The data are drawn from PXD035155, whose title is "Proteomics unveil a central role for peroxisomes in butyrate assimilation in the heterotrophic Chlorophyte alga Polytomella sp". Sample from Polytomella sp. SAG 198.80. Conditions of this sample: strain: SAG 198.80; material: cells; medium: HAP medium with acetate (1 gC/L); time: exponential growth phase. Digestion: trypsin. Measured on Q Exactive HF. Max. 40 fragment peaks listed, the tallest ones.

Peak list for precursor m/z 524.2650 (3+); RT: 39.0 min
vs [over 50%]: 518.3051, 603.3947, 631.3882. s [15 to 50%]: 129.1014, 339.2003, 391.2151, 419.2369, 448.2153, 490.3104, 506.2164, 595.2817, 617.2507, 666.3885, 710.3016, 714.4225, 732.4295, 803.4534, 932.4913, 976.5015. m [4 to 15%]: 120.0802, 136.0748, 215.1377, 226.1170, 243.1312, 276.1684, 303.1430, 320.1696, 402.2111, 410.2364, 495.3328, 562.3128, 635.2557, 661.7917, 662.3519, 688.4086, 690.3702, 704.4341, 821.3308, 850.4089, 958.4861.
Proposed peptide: YRVVLTEDFKDW
Probability correct: 99%
Modifications: none; Monoisotopic mass: 1569.7827 Da; Precursor mass error: -6.1 ppm; Intensity explained: 69%; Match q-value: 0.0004; Protein: Enoyl reductase (ER) domain-containing protein (PPAR00522_LOCUS15430, A0A7S0VAU5); Protein positions: 414-425; Measured neutral mass: 1569.773 Da
Annotation: 120.0802 [Imm-F] | 136.0748 [Imm-Y] | 215.1377 [internal-LT] | 276.1684 [internal-FK] | 303.1430 [b2-NH3+] | 320.1696 [b2+] | 402.2111 [b3-NH3+] | 419.2369 [b3+] | 448.2153 [y3+] | 490.3104 [a4+] | 506.2164 [internal-DFKD] | 518.3051 [b4+] | 595.2817 [y4+] | 603.3947 [a5+] | 631.3882 [b5+] | 710.3016 [y5+] | 714.4225 [b6-H2O+] | 732.4295 [b6+] | 958.4861 [b8-H2O+] | 976.5015 [b8+]